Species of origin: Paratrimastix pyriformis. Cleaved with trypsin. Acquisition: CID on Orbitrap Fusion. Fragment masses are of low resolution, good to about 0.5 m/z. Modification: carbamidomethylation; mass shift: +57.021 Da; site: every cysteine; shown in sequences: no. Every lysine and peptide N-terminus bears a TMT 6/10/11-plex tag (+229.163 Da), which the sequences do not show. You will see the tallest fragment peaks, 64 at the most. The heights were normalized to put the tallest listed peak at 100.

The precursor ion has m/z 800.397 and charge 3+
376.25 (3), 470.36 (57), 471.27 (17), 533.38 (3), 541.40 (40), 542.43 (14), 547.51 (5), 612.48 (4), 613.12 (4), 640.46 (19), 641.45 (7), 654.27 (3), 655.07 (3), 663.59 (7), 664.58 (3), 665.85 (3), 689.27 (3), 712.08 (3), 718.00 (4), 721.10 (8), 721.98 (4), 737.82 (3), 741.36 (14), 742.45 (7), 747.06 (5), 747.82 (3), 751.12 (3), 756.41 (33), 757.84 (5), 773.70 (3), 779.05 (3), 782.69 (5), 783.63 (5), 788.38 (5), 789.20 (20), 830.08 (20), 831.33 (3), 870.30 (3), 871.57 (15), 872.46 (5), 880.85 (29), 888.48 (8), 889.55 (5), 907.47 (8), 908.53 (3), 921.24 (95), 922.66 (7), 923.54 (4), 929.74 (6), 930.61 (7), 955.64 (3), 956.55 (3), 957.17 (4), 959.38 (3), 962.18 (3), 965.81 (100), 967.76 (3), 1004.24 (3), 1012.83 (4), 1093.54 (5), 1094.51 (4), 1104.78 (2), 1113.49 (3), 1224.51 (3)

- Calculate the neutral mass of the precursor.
  Evaluating 3 × (m/z − 1.00728) gives 2398.169 Da.

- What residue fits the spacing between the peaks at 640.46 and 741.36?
  The separation is 100.90, consistent with threonine (T) at residue mass 101.05.

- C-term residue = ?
  R = arginine.

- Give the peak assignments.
  965.81,b14++
921.24,b13-H2O++
470.36,y4+
541.40,y5+
756.41,b10++
880.85,b12++
830.08,b11++
640.46,y6+
471.27,y4+ isotope
871.57,y8-NH3+ or b12-H2O++
542.43,y5+ isotope
741.36,y7+
888.48,y8+
721.10,b9++
907.47,b5+
641.45,y6+ isotope
742.45,y7+ isotope
1093.54,b6+
747.06,y13++
889.55,y8+ isotope
1094.51,b6+ isotope
1224.51,b7+
908.53,b5+ isotope

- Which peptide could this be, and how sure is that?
  * QM[+15.9949]DTWWMTDAFTVAPVVR, 99%

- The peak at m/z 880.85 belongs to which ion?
  m/z 880.85 is labelled b12++, which refers to the first 12 residues (QMDTWWMTDAFT), charge 2+.

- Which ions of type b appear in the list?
  b5, b6, b7, b9, b10, b11, b12 and b14.